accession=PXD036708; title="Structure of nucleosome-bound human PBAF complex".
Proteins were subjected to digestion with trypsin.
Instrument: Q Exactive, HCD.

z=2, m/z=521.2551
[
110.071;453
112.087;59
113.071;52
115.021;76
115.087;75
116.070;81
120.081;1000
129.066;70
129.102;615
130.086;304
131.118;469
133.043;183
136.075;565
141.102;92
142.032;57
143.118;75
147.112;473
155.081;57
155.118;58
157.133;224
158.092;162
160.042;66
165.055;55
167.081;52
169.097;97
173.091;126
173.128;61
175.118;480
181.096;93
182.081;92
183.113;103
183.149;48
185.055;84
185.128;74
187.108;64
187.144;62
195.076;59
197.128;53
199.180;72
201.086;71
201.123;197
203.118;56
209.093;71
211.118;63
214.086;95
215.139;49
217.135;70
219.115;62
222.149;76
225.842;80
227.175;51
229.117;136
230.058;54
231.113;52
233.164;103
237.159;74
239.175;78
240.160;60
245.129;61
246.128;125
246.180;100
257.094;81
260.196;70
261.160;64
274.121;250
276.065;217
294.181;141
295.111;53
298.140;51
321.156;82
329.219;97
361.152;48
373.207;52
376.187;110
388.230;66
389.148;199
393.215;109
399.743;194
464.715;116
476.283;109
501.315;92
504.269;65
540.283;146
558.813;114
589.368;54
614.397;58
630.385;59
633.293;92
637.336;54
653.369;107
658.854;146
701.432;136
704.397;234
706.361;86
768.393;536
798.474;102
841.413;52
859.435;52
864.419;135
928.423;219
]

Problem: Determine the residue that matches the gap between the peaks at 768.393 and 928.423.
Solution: Measured gap 160.030 versus residue mass 160.031: a match to cysteine (C) with carbamidomethylation.

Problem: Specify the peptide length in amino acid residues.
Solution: It contains 8 residues.

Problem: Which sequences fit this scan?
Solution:
* LC[+57.0215]DLFM[+15.9949]VK (confidence 99%)

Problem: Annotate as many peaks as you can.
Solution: F immonium at 120.081, y1-18 at 129.102, y1-17 at 130.086, C(cam) immonium at 133.043, y1 at 147.112, a2 at 246.128, y2 at 246.180, b2 at 274.121, y3-64 at 329.219, a3 at 361.152, y3-17 at 376.187, b3 at 389.148, y3 at 393.215, y7(2+) at 464.715, y4-64 at 476.283, y4 at 540.283, y5-64 at 589.368, y5 at 653.369, y6-64 at 704.397, y6 at 768.393, y7-64 at 864.419, y7 at 928.423

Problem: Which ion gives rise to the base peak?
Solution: m/z 120.081, ion F immonium, the immonium ion of phenylalanine.

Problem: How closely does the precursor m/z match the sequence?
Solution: The calculated value is m/z 521.2590, and the resulting error is -7.5 ppm.

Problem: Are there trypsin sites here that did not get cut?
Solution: Zero.

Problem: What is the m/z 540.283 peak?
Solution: m/z 540.283 corresponds to y4, i.e. the last 4 residues (FMVK), charge 1+.